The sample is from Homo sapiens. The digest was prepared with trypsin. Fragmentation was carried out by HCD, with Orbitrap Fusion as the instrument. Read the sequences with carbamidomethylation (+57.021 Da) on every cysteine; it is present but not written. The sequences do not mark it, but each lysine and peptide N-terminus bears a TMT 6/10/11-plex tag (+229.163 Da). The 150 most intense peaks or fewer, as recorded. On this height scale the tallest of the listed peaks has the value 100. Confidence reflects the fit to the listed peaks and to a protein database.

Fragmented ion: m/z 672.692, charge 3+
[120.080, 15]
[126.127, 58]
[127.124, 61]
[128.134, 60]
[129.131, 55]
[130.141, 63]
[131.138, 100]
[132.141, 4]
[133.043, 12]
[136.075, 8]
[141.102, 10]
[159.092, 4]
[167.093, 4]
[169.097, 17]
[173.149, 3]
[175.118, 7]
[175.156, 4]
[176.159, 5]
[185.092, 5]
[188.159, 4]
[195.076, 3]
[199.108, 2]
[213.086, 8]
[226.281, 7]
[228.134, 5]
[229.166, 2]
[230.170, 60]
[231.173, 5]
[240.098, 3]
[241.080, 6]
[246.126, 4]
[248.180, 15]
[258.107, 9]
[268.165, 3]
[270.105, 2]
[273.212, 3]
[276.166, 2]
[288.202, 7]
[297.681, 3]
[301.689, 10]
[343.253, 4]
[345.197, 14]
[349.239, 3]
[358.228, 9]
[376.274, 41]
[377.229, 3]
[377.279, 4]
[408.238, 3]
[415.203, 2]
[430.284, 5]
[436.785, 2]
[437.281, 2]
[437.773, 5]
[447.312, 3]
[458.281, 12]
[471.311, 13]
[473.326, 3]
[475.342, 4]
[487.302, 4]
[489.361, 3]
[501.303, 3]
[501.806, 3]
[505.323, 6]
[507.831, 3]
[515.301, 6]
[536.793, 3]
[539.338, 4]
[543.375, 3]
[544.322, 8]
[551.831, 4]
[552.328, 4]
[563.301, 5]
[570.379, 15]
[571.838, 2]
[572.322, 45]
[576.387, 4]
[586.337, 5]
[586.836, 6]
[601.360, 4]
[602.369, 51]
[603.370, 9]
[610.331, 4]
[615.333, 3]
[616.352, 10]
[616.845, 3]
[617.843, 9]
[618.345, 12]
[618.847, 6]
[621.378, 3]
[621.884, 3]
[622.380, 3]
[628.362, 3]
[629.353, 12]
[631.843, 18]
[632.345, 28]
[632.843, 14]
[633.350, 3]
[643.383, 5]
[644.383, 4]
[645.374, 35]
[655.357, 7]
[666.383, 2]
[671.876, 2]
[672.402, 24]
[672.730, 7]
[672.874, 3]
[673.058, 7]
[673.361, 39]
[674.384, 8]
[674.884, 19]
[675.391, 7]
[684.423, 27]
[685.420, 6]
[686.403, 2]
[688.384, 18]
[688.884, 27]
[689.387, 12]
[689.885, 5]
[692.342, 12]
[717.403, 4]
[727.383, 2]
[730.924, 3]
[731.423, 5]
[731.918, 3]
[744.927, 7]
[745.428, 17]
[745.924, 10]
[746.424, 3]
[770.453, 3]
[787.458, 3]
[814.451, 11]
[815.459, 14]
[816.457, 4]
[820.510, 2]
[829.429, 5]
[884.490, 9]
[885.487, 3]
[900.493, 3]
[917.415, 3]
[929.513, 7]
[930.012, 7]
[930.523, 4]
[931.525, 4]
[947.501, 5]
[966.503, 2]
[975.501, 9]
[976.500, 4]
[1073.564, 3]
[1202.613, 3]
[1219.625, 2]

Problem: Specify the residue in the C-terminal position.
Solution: That is lysine (K).

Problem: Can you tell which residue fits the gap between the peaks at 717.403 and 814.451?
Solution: A residue mass of 97.053, that of proline (P), matches the observed gap of 97.048.

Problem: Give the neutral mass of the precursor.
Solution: Computed: 2015.054 Da. Method: (m/z − 1.00728) × 3.

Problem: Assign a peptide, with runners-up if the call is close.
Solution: QLVNMCINPDPEK
Assignment confidence: 99%

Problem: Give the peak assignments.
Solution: 376.274 -> y1; 505.323 -> y2; 602.369 -> y3; 301.689 -> y3^2+; 717.403 -> y4; 814.451 -> y5; 358.228 -> b1; 471.311 -> b2; 570.379 -> b3; 684.423 -> b4; 815.459 -> b5; 975.501 -> b6; 1202.613 -> b8; 487.302 -> y2-H2O; 947.501 -> a6; 133.043 -> C(cam) immonium; 230.170 -> intact tag; 126.127 -> tag reporter; 127.124 -> tag reporter; 128.134 -> tag reporter; 129.131 -> tag reporter; 130.141 -> tag reporter; 131.138 -> tag reporter; 132.141 -> tag reporter M+1; 231.173 -> intact tag M+1; 377.279 -> y1 M+1; 603.370 -> y3 M+1; 685.420 -> b4 M+1; 816.457 -> b5 M+1; 976.500 -> b6 M+1

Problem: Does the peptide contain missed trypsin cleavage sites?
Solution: Count: 0.